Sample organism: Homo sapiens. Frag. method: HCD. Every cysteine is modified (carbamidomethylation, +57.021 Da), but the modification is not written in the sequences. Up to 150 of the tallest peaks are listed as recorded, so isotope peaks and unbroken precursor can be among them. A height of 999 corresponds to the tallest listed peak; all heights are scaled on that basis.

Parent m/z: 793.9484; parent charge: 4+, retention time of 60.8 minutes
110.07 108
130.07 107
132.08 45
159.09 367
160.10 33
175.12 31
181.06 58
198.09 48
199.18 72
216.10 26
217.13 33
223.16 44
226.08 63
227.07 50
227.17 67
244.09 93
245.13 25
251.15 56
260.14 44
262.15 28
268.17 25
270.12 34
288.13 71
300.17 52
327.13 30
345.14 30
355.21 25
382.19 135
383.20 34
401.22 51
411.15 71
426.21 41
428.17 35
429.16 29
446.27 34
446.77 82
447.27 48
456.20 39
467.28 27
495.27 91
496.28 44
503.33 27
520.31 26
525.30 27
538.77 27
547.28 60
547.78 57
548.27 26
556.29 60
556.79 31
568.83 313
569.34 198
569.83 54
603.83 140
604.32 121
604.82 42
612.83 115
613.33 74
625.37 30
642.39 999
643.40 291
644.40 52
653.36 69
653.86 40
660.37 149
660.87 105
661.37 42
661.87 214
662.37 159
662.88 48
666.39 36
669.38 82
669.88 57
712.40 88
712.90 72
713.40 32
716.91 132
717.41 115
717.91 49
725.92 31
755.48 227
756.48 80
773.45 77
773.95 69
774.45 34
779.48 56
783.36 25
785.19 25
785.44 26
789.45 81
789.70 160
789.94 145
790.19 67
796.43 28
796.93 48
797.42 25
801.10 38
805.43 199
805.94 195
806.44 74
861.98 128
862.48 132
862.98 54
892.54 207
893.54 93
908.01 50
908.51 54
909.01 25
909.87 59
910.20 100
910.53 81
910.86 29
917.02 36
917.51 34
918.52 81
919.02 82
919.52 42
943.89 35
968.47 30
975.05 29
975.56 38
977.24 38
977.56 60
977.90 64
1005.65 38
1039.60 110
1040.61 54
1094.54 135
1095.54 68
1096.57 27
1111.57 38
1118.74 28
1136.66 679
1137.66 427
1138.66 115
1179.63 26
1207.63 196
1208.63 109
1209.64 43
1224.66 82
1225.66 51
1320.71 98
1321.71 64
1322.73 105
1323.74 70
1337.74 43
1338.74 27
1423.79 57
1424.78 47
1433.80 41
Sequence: QDTTPTRPTLLILLWTWPFHIPVALSR
P(correct): 99%
Next best: none found
PTMs: none
Formula: C151H234N38O37
Monoisotopic mass: 3171.7597 Da
Mass error: +1.5 ppm
Observed mass: 3171.764 Da
Stretches of unproven order: Q1-D2, P5-L10, P22-V23, A24-L25
Peak identities: [(110.07, "imm(H)"), (159.09, "imm(W)"), (160.10, "imm(W) isotope"), (175.12, "y1"), (199.18, "int. LL-CO"), (216.10, "a2"), (223.16, "int. HI-CO"), (226.08, "b2-H2O"), (227.07, "b2-NH3"), (227.17, "int. LL"), (244.09, "b2"), (245.13, "y2-NH3"), (251.15, "int. HI"), (260.14, "int. WT-CO"), (262.15, "y2"), (268.17, "int. PVA"), (270.12, "int. WT-H2O"), (288.13, "int. WT"), (300.17, "int. LW"), (327.13, "b3-H2O"), (345.14, "b3"), (355.21, "int. PTR"), (382.19, "int. PFH"), (401.22, "int. LWT"), (428.17, "b4-H2O"), (429.16, "b4-NH3"), (446.27, "y4"), (446.77, "y8 2+"), (447.27, "int. HIPV"), (495.27, "int. PFHI"), (520.31, "y9 2+"), (547.28, "b10-H2O 2+"), (547.78, "b10-NH3 2+"), (548.27, "b10-NH3 2+ isotope"), (556.29, "b10 2+"), (556.79, "b10 2+ isotope"), (568.83, "y10 2+"), (569.34, "y10 2+ isotope"), (569.83, "y10 2+ 2nd isotope"), (603.83, "b11-H2O 2+"), (612.83, "b11 2+"), (613.33, "b11 2+ isotope"), (625.37, "y6-NH3"), (642.39, "y6"), (643.40, "y6 isotope"), (644.40, "y6 2nd isotope"), (653.36, "y11-NH3 2+"), (653.86, "y11-NH3 2+ isotope"), (660.37, "b12-H2O 2+"), (660.87, "b12-H2O 2+ isotope"), (661.37, "b12-H2O 2+ 2nd isotope"), (661.87, "y11 2+"), (662.37, "y11 2+ isotope"), (662.88, "y11 2+ 2nd isotope"), (666.39, "int. PTRPTL"), (669.38, "b12 2+"), (669.88, "b12 2+ isotope"), (712.40, "y12 2+"), (712.90, "y12 2+ isotope"), (713.40, "y12 2+ 2nd isotope"), (716.91, "b13-H2O 2+"), (717.41, "b13-H2O 2+ isotope"), (717.91, "b13-H2O 2+ 2nd isotope"), (725.92, "b13 2+"), (755.48, "y7"), (756.48, "y7 isotope"), (773.45, "b14-H2O 2+"), (773.95, "b14-H2O 2+ isotope"), (774.45, "b14-H2O 2+ 2nd isotope"), (783.36, "b7-NH3"), (789.45, "parent-H2O 4+"), (789.70, "parent-NH3 4+"), (789.94, "parent-NH3 4+ isotope"), (790.19, "parent-NH3 4+ 2nd isotope"), (796.43, "y13-H2O 2+"), (796.93, "y13-NH3 2+"), (797.42, "y13-NH3 2+ isotope"), (805.43, "y13 2+"), (805.94, "y13 2+ isotope"), (806.44, "y13 2+ 2nd isotope"), (861.98, "y14 2+"), (862.48, "y14 2+ isotope"), (862.98, "y14 2+ 2nd isotope"), (892.54, "y8"), (893.54, "y8 isotope"), (909.87, "y23 3+"), (910.20, "y23 3+ isotope"), (910.53, "y23 3+ 2nd isotope"), (910.86, "y23 3+ 3rd isotope"), (917.02, "b16-H2O 2+"), (917.51, "b16-H2O 2+ isotope"), (918.52, "y15 2+"), (919.02, "y15 2+ isotope"), (919.52, "y15 2+ 2nd isotope"), (975.05, "y16 2+"), (975.56, "y16 2+ isotope"), (977.24, "y25 3+"), (1039.60, "y9"), (1040.61, "y9 isotope"), (1094.54, "b10-NH3"), (1095.54, "b10-NH3 isotope"), (1111.57, "b10"), (1136.66, "y10"), (1137.66, "y10 isotope"), (1138.66, "y10 2nd isotope"), (1207.63, "b11-NH3"), (1208.63, "b11-NH3 isotope"), (1209.64, "b11-NH3 2nd isotope"), (1224.66, "b11"), (1225.66, "b11 isotope"), (1320.71, "b12-NH3"), (1321.71, "b12-NH3 isotope"), (1322.73, "y11"), (1323.74, "y11 isotope"), (1337.74, "b12"), (1338.74, "b12 isotope"), (1423.79, "y12"), (1424.78, "y12 isotope"), (1433.80, "b13-NH3")]